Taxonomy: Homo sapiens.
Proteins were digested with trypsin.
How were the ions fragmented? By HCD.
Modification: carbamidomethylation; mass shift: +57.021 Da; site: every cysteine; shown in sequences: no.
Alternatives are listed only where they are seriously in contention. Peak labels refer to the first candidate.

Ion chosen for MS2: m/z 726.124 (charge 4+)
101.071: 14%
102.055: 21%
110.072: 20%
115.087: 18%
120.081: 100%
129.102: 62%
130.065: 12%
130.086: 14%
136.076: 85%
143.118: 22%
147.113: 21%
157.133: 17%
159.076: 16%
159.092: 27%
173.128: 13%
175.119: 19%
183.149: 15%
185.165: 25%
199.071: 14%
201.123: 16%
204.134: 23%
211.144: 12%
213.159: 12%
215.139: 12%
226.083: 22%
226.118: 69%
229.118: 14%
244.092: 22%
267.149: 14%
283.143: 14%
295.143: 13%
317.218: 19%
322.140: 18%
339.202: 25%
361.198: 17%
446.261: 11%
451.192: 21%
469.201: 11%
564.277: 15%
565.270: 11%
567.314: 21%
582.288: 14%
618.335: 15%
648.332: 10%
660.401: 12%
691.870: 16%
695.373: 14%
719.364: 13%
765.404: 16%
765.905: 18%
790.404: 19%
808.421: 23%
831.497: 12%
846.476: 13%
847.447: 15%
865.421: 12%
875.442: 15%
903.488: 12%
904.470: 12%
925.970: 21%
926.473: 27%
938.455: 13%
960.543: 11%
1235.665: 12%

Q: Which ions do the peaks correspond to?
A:
147.113  y1+ +K
204.134  y2+ +G
317.218  y3+ +L
446.261  y4+ +E
831.497  y7+ +KEK
960.543  y8+ +E
1235.665  y10+ +FQ
618.335  y10++
691.870  y11++ +F
765.404  y12++ +F
875.442  y14++ +GY
925.970  y15++ +T
244.092  b2+ +EN
469.201  b4+ +PQ
582.288  b5+ +L
695.373  b6+ +L
938.455  b9+ +DAG
129.102  y1-H2O+
130.086  y1-NH3+
226.083  b2-H2O+
451.192  b4-H2O+
564.277  b5-H2O+
102.055  a1+
159.076  int TG
201.123  int LD-CO
215.139  int IT
226.118  int PQ
229.118  int LD
267.149  int FF-CO
295.143  int FF
322.140  int TGY
339.202  int PQL
567.314  int PQLLD
101.071  Imm-Q
120.081  Imm-F
136.076  Imm-Y
765.905  y12++ iso1
926.473  y15++ iso1

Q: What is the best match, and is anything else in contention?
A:
- ENPQLLDAGITGYFFFQEKEKELGK, probability 99%